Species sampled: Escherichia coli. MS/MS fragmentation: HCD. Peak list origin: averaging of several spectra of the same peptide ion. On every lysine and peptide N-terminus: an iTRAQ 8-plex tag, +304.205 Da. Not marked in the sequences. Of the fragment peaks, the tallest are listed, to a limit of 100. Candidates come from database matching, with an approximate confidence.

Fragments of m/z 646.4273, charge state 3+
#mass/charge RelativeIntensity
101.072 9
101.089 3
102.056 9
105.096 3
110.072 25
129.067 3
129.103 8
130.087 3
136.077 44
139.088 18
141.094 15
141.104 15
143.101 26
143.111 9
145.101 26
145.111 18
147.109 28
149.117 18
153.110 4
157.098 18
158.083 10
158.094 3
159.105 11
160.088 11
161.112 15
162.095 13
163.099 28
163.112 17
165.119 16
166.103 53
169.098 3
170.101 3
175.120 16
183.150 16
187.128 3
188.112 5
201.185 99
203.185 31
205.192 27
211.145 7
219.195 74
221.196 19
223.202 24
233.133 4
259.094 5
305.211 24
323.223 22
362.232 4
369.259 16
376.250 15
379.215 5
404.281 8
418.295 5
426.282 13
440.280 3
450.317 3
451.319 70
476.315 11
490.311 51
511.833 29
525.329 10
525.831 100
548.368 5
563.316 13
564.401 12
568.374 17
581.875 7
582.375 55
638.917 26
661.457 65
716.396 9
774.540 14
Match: KNQAILPLK (0.99)
Modified residues: only the fixed ones | Elemental formula: C68[13C]21H157N22[15N]3O21 | Theoretical neutral mass: 1936.2601 Da | Backbone bonds with an ion: 8 of 8 | Source protein: DNA gyrase subunit B (gyrB, P0AES6) | Location: 439-447 | Organism: Escherichia coli | Residues whose order the peaks leave open: none
Ion assignments:
451.319,y1
564.401,y2
661.457,y3
774.540,y4
369.259,b1^2
426.282,b2^2
490.311,b3^2
525.831,b4^2
582.375,b5^2
638.917,b6^2
101.072,Q immonium
305.211,tag ion